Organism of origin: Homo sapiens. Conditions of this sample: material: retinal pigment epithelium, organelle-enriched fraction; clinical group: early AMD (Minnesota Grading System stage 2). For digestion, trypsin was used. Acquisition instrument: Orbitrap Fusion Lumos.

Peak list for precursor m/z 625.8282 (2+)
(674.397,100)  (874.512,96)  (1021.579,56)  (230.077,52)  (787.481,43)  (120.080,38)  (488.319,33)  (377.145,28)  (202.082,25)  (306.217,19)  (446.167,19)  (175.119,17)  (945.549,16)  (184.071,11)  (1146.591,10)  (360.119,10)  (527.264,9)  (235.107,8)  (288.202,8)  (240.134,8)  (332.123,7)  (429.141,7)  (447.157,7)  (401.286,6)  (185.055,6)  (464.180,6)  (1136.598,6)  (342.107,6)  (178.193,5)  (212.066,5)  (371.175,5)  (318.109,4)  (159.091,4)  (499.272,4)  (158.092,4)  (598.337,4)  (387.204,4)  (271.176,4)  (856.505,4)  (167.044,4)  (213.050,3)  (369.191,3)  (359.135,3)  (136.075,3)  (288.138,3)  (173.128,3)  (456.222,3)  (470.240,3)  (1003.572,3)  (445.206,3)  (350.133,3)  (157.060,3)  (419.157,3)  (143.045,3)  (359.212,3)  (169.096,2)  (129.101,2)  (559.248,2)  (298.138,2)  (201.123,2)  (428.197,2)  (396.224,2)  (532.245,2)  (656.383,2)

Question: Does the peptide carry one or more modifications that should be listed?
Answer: No, none.

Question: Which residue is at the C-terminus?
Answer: Residue: arginine (R).

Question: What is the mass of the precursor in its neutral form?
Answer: 1249.642 Da, obtained as 2 × (m/z − 1.00728).

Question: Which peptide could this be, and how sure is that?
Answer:
1. NDFSIWSILR, 0.99

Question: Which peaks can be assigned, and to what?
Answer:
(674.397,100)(y5)  (874.512,96)(y7)  (1021.579,56)(y8)  (230.077,52)(b2)  (787.481,43)(y6)  (120.080,38)(imm(F))  (488.319,33)(y4)  (377.145,28)(b3)  (202.082,25)(a2)  (306.217,19)(unknown)  (446.167,19)(b4-H2O)  (175.119,17)(y1)  (945.549,16)(unknown)  (184.071,11)(unknown)  (1146.591,10)(unknown)  (360.119,10)(b3-NH3)  (527.264,9)(unknown)  (235.107,8)(internal FS)  (288.202,8)(y2)  (240.134,8)(unknown)  (332.123,7)(internal DFS-H2O)  (429.141,7)(unknown)  (447.157,7)(unknown)  (401.286,6)(y3)  (185.055,6)(unknown)  (464.180,6)(b4)  (1136.598,6)(y9)  (342.107,6)(unknown)  (178.193,5)(unknown)  (212.066,5)(b2-H2O)  (371.175,5)(unknown)  (318.109,4)(unknown)  (159.091,4)(imm(W))  (499.272,4)(unknown)  (158.092,4)(y1-NH3)  (598.337,4)(unknown)  (387.204,4)(internal SIW)  (271.176,4)(y2-NH3)  (856.505,4)(y7-H2O)  (167.044,4)(unknown)  (213.050,3)(b2-NH3)  (369.191,3)(internal SIW-H2O)  (359.135,3)(b3-H2O)  (136.075,3)(unknown)  (288.138,3)(unknown)  (173.128,3)(internal SI-CO)  (456.222,3)(unknown)  (470.240,3)(unknown)  (1003.572,3)(y8-H2O)  (445.206,3)(unknown)  (350.133,3)(internal DFS)  (157.060,3)(unknown)  (419.157,3)(unknown)  (143.045,3)(unknown)  (359.212,3)(unknown)  (169.096,2)(unknown)  (129.101,2)(unknown)  (559.248,2)(b5-H2O)  (298.138,2)(unknown)  (201.123,2)(internal SI)  (428.197,2)(unknown)  (396.224,2)(unknown)  (532.245,2)(unknown)  (656.383,2)(y5-H2O)

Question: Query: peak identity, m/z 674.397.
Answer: At m/z 674.397: y5, corresponding to the last 5 residues (WSILR), charge 1+.

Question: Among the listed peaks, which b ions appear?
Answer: b2, b3 and b4.

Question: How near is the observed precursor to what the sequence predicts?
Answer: The error is -2.9 ppm, given a calculated m/z of 625.8300.